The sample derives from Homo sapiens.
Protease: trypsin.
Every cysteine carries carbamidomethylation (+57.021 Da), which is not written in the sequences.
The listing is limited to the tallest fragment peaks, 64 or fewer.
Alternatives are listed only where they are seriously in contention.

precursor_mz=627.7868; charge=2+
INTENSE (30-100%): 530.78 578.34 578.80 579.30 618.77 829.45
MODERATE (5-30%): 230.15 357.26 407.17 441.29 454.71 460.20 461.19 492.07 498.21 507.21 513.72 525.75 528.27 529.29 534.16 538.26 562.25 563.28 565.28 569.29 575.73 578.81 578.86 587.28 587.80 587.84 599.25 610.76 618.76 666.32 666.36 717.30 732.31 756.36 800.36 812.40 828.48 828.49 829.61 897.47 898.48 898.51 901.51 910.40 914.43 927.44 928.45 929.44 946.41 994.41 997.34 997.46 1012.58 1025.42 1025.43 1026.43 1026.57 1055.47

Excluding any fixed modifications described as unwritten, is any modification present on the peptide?
Yes, the peptide is modified: phosphorylation on T8.

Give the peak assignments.
357.26 -> y3 +PIK | 538.26 -> y4 +T[Phospho] | 666.32 -> y6 +GA | 910.40 -> y8 +DE | 1025.42 -> y9 +D | 230.15 -> b2 +TK | 460.20 -> b4 +DD | 717.30 -> b7 +EGA | 812.40 -> y8-H3PO4 | 927.44 -> y9-H3PO4 | 528.27 -> y10-H3PO4 2+ | 578.80 -> prec-H3PO4 2+ | 618.77 -> prec-H2O 2+

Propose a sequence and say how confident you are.
  TKDDEGAT[Phospho]PIK | 0.99

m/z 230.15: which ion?
m/z 230.15, ion b2, the first 2 residues (TK), charge 1+.